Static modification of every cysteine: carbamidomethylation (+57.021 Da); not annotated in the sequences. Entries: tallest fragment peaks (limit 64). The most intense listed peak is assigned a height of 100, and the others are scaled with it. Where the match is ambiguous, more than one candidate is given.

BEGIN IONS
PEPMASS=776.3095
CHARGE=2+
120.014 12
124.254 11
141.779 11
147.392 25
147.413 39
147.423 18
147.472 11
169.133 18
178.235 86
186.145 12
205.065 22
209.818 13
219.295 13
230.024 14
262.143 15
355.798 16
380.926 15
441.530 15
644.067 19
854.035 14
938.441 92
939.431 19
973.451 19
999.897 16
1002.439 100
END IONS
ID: GM[Oxidation]DTEPDM[Oxidation]FYGTR, probability 0.60; alternatively something else, probability 0.40
Precursor neutral mass: 1550.604 Da
Annotated peaks: {"b2": 205.07, "y8-CH4SO": 938.44, "y8": 1002.44}

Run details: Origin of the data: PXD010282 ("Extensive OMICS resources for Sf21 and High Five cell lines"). Species listed for the study: Spodoptera frugiperda and Trichoplusia ni. Experimental condition: strain: High Five; material: cells; extract: tryptic peptides, high pH reversed-phase prefractionated; method: MaxQuant Andromeda peak list, HCD FTMS. The peptides come from proteins digested with trypsin. The software merged each recognised isotope cluster into one peak at charge 1.